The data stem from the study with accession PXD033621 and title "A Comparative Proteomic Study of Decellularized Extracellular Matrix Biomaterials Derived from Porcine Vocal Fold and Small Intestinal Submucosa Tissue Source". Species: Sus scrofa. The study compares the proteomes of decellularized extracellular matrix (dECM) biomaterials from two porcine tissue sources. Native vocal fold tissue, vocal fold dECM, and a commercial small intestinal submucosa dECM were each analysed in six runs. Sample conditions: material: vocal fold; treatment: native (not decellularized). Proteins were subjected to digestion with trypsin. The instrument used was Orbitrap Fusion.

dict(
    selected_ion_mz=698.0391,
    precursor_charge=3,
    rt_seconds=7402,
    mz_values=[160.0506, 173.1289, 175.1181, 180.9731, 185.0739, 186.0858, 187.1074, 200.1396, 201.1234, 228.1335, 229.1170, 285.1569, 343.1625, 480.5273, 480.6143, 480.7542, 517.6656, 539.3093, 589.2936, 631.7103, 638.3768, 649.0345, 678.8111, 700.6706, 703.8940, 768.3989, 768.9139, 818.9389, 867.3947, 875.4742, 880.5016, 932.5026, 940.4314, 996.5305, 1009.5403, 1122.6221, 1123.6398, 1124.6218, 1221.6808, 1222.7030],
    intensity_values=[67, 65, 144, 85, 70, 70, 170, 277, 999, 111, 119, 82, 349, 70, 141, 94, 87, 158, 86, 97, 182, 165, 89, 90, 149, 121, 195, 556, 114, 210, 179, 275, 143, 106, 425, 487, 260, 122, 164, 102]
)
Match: DINITEGQVLEEIVQHVR (prob. 0.99)
Elemental formula: C90H150N26O31
Precursor error: -0.3 ppm
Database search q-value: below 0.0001
Stretches of unproven order: D1-I2, G7-Q8, E12-I13, Q15-V17
Peaks accounted for: 175.1181 y1, 186.0858 internal GQ, 200.1396 internal IN-CO, 201.1234 a2, 228.1335 internal IN, 229.1170 b2, 285.1569 internal GQV, 343.1625 b3, 539.3093 y4, 638.3768 y5, 703.8940 y12++, 768.3989 y13++, 818.9389 y14++, 875.4742 y15++, 880.5016 y7, 932.5026 y16++, 1009.5403 y8, 1122.6221 y9, 1221.6808 y10